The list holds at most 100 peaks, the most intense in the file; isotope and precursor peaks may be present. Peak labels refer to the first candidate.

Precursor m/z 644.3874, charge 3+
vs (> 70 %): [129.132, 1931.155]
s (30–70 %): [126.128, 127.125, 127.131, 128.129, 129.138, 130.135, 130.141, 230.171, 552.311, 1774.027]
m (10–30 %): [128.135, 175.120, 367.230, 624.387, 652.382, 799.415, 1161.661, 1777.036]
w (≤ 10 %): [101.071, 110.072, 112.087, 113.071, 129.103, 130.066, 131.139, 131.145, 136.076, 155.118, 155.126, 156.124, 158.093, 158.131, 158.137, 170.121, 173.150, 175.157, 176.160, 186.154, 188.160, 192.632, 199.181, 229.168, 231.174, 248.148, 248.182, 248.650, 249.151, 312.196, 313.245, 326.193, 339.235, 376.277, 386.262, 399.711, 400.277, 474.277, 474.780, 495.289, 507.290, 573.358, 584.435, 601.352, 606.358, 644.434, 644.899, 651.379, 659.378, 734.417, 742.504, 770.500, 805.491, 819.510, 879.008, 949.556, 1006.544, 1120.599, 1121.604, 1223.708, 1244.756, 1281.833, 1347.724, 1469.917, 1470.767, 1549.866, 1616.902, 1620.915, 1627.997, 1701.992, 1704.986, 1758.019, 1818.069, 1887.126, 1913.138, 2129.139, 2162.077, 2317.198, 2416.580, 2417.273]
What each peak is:
y1 +R	175.120
y8	1161.661
y10 +GE	1347.724
y11 +K(+229.16)	1704.986
y12 +L	1818.069
b3 +LLK(+229.16)	584.435
b5 +GE	770.500
b8 +GPK(+229.16)	1281.833
b10 +TS	1469.917
y1-NH3	158.093
y6-H2O 2+	495.289
a2	199.181
a5	742.504
prec	1931.155
imm. R-NH3	112.087
cleaved tag	230.171
tag reporter	126.128
tag reporter	127.125
tag reporter	127.131
tag reporter	128.129
tag reporter	128.135
tag reporter	129.132
tag reporter	129.138
tag reporter	130.135
tag reporter	130.141
tag reporter	131.139
tag reporter	131.145
cleaved tag 13C	231.174
Peptide call: LLK(+229.16)GEGPK(+229.16)TSWTR (confidence 90%)
Chemical formula: C82[13C]8H149N21[15N]2O23; Theoretical neutral mass: 1930.1406 Da; Backbone bonds with an ion: 7 of 12; Protein match: Cellular retinoic acid-binding protein 2 (CRABP2, P29373); Residues: 100-112; Residues whose order the peaks leave open: G4-E5, G6-K8, T9-S10, W11-T12

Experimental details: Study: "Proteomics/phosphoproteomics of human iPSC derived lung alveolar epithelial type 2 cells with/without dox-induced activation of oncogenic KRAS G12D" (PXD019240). organism=Homo sapiens. Sample conditions: strain: iPSC line with NKX2-1 GFP and SFTPC tdTomato reporters; material: iPSC-derived alveolar epithelial type 2 cells; genotype: doxycycline-inducible KRAS G12D in AAVS1; extract: whole proteome; tmt mix: doxycycline vs vehicle. Protease for the digest: trypsin. Instrument: Q Exactive HF-X. Fragment m/z values are singly charged equivalents where a charge could be assigned, and as recorded otherwise.